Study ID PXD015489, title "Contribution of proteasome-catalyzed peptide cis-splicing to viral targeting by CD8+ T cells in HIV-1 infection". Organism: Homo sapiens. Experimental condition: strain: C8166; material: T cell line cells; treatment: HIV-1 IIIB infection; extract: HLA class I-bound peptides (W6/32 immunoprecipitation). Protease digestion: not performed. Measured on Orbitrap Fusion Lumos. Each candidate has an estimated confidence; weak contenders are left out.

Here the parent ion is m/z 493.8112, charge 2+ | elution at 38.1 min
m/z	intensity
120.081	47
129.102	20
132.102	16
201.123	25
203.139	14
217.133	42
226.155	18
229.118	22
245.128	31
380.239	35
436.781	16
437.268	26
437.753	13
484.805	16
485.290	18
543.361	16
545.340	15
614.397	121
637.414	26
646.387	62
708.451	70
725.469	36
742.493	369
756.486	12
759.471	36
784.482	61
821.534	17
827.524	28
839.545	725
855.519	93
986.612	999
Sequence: FPKARIAAL (99%)
PTMs: none
Calculated mass: 985.6073 Da
Mass error: +0.6 ppm
Matched intensity: 88%
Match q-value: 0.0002
Residues the ladder does not order: R5-A7
Peak identities: 132.102 -> y1, 203.139 -> y2, 543.361 -> y5, 614.397 -> y6, 742.493 -> y7, 839.545 -> y8, 245.128 -> b2, 784.482 -> b7, 855.519 -> b8, 725.469 -> y7-NH3, 217.133 -> a2, 756.486 -> a7, 827.524 -> a8, 484.805 -> prec-H2O 2+, 986.612 -> prec, 226.155 -> int PK, 637.414 -> int PKARIA, 120.081 -> Imm-F